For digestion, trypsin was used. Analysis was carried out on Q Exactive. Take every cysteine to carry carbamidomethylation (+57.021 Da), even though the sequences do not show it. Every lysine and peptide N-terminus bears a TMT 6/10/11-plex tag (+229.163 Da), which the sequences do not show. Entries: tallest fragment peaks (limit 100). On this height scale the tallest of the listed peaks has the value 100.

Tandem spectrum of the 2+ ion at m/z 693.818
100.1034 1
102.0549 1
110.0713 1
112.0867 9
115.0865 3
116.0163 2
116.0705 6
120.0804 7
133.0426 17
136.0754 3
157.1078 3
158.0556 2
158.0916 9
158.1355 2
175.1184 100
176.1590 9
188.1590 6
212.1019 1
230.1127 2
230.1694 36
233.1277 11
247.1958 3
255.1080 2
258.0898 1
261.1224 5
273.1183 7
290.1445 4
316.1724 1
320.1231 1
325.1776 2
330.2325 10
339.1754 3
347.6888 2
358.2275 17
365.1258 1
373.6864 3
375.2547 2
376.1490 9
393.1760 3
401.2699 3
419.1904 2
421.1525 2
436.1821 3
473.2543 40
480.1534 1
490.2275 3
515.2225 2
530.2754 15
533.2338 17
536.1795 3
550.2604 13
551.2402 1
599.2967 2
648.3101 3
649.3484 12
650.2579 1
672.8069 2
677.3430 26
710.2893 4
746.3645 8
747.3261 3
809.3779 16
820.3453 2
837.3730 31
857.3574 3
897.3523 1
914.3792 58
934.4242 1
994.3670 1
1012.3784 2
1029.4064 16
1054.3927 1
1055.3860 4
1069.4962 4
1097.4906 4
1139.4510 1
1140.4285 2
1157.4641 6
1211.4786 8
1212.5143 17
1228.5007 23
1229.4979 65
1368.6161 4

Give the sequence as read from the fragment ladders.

From precursor m/z 693.818 and charge 2+, the neutral mass comes to 1385.621 Da.

y series (read from the C-terminus; start 19.018, water plus a proton):
y1 175.1184: +156.1006 = R
y2 290.1445: +115.0261 = D
y4 550.2604: +260.1159 = tentatively L/I + M(+15.99), or P + Y, order unknown
y5 710.2893: +160.0289 = C(+57.02)
y6 857.3574: +147.0681 = F
y7 914.3792: +57.0218 = G
y8 1029.4064: +115.0272 = D
Spacing between the final y ion and MH+: 357.22 = Q with the terminal +229.16

b series (read from the N-terminus; start 1.007, a proton):
b1 358.2275: +357.2202 = Q with the terminal +229.16
b2 473.2543: +115.0268 = D
b3 530.2754: +57.0211 = G
b4 677.3430: +147.0676 = F
b5 837.3730: +160.0300 = C(+57.02)
b6 934.4242: +97.0512 = P
b7 1097.4906: +163.0664 = Y
b8 1212.5143: +115.0237 = D
Subtracting water and the last b ion from MH+: 156.10 = R

Spectrum assigned to QDGFCPYDR (calc. 1385.624 Da).

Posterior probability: 99%
Ion assignments: 175.1184 y1, 914.3792 y7, 473.2543 b2, 230.1694 intact tag, 837.3730 b5, 677.3430 b4, 533.2338 y4-NH3, 1212.5143 b8, 133.0426 imm. C(cam), 358.2275 b1, 809.3779 a5, 1029.4064 y8, 530.2754 b3, 550.2604 y4, 649.3484 a4, 233.1277 int(PY-CO), 330.2325 a1, 376.1490 int(PYD), 158.0916 y1-NH3, 112.0867 imm. R-NH3, 120.0804 imm. F, 273.1183 y2-NH3, 261.1224 int(PY), 1097.4906 b7, 710.2893 y5, 290.1445 y2, 1069.4962 a7, 857.3574 y6, 136.0754 imm. Y, 157.1078 y1-H2O, 536.1795 int(CPYD), 436.1821 y3-NH3, 820.3453 b5-NH3, 1012.3784 y8-NH3, 421.1525 int(CPY), 897.3523 y7-NH3, 480.1534 int(DGFC), 258.0898 int(CP), 320.1231 int(DGF), 365.1258 int(GFC), 934.4242 b6